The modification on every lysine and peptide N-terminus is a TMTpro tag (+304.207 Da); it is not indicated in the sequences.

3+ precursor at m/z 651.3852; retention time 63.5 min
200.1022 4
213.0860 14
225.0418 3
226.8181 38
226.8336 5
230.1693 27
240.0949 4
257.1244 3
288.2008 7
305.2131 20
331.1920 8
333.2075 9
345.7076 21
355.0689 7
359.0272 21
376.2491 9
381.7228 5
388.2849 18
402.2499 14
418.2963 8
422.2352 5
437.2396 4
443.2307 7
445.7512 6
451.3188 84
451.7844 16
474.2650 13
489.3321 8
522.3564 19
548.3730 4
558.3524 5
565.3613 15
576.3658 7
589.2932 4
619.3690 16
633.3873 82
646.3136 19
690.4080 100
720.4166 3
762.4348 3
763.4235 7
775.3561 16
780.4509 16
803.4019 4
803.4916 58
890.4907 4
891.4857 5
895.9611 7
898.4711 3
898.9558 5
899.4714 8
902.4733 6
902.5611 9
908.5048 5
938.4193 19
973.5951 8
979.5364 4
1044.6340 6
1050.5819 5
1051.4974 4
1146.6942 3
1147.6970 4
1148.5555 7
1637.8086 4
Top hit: LSNALVAAQQSNK (0.99)
Modified residues: only the fixed ones
Chemical formula: C72[13C]14H148N20[15N]4O26
Mass error: -0.5 ppm
Bonds covered: 10 of 12
Fragment matches: {"690.4080": "b4", "451.3188": "y1", "803.4916": "b5", "305.2131": "whole tag", "619.3690": "b3", "780.4509": "y4", "565.3613": "y2", "902.5611": "b6", "973.5951": "b7", "418.2963": "b1", "763.4235": "y4-NH3", "1044.6340": "b8", "445.7512": "y5-H2O^2+", "891.4857": "y5-NH3", "908.5048": "y5", "381.7228": "y4-H2O^2+", "1050.5819": "y7", "200.1022": "int. AQ", "979.5364": "y6", "890.4907": "y5-H2O", "762.4348": "y4-H2O", "257.1244": "int. QQ"}
Likely co-fragmented peptide: ALSNPDLYEGDGELR, charge 3, m/z 651.67; its peaks: y2 288.2008, y4 474.2650, b2 489.3321, b3 576.3658, y5 589.2932, y6 646.3136, y7 775.3561, y8 938.4193, y9 1051.4974

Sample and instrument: Organism of origin: Bdellovibrio bacteriovorus HD100. Sample conditions: strain: HD100 and K-12 MG1655; material: cell pellet; genotype: wild type; medium: Ca/HEPES buffer. Digestion: trypsin. The spectra were recorded on Orbitrap Fusion Lumos.